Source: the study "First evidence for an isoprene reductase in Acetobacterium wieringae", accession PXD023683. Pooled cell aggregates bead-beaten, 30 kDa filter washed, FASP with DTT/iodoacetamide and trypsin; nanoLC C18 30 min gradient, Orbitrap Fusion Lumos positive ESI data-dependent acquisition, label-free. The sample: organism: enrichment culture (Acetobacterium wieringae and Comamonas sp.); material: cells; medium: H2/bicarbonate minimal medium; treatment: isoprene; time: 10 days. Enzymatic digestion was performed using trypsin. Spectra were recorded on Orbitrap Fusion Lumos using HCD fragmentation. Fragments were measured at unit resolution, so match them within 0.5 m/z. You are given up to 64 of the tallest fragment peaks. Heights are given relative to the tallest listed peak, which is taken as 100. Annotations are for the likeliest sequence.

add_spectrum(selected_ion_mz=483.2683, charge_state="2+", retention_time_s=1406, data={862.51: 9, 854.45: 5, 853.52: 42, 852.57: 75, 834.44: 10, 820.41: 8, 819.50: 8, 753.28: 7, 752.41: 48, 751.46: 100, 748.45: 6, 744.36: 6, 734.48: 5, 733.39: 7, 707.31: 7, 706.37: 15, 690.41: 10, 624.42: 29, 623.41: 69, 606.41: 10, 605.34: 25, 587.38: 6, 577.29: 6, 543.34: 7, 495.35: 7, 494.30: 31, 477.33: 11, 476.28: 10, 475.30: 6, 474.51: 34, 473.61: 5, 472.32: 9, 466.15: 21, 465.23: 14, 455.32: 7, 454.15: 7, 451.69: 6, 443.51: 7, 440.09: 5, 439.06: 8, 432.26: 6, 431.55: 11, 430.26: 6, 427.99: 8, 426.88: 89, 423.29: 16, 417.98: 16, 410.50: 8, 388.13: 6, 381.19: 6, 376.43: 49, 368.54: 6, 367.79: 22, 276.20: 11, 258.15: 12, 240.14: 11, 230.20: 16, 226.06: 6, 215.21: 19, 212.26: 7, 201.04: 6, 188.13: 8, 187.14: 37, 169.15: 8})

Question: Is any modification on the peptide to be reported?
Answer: No, there is none to report.

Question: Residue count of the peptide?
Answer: 8 amino acid residues.

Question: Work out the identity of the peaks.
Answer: 187.14 a2; 215.21 b2; 258.15 y2-H2O; 276.20 y2; 376.43 y6++; 410.50 b7++; 417.98 y7-H2O++; 423.29 y3; 426.88 y7++; 472.32 b4; 474.51 precursor-H2O++; 476.28 y4-H2O; 477.33 y4-NH3; 494.30 y4; 495.35 y4 isotope; 543.34 b5; 605.34 y5-H2O; 606.41 y5-H2O isotope; 623.41 y5; 624.42 y5 isotope; 690.41 b6; 733.39 y6-H2O; 751.46 y6; 752.41 y6 isotope; 819.50 b7; 834.44 y7-H2O; 852.57 y7; 853.52 y7 isotope

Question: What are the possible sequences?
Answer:
- LTKEAFEK - confident

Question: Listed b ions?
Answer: b2, b4, b5, b6 and b7.

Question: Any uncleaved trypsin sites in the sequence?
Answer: Number missed: 1, directly after K3.

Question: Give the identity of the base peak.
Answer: Ion: y6. m/z: 751.46. Corresponds to the last 6 residues (KEAFEK), charge 1+.